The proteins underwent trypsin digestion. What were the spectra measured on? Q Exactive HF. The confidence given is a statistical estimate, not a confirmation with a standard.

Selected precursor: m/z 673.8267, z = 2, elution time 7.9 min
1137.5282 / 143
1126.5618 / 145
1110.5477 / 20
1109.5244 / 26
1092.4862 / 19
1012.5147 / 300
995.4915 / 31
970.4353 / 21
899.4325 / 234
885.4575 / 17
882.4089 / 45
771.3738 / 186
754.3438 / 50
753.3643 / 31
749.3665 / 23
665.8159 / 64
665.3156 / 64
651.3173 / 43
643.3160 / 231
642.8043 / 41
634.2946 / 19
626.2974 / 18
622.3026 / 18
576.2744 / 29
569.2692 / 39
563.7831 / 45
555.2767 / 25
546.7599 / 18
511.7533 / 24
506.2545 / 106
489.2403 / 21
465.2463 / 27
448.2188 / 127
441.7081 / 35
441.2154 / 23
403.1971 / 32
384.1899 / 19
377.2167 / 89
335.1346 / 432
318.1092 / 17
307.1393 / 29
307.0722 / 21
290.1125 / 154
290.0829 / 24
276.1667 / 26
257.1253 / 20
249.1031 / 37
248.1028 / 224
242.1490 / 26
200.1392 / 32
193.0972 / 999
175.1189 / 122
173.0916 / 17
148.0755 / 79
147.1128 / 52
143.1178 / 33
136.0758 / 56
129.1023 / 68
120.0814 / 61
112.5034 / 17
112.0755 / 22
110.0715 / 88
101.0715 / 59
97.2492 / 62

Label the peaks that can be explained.
175.1189,y1 +R
276.1667,y2 +T
377.2167,y3 +T
506.2545,y4 +E
643.3160,y5 +H
771.3738,y6 +Q
899.4325,y7 +Q
1012.5147,y8 +L
1126.5618,y9 +N
563.7831,y9^2+
335.1346,b2 +[Carbamidomethyl]-YN
448.2188,b3 +L
576.2744,b4 +Q
970.4353,b7 +QHE
753.3643,y6-H2O
754.3438,y6-NH3
882.4089,y7-NH3
441.2154,y7-H2O^2+
441.7081,y7-NH3^2+
995.4915,y8-NH3
1109.5244,y9-NH3
318.1092,b2-NH3
193.0972,a1
307.1393,a2
665.3156,precursor-NH3^2+
242.1490,int(LQ)
257.1253,int(QQ)
101.0715,imm Q
110.0715,imm H
136.0758,imm Y
665.8159,precursor-NH3^2+ isotope

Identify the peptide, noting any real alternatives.
[Carbamidomethyl]-YNLQQHETTR
Confidence in the match: high

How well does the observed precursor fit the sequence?
With a calculated m/z of 673.8260, the error comes to +1.0 ppm.

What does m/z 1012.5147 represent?
m/z 1012.5147 is labelled y8, which refers to the last 8 residues (LQQHETTR), charge 1+.

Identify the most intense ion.
It is a1 at m/z 193.0972: the first residue (Y), charge 1+, minus CO.

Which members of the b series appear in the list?
b2, b3, b4 and b7.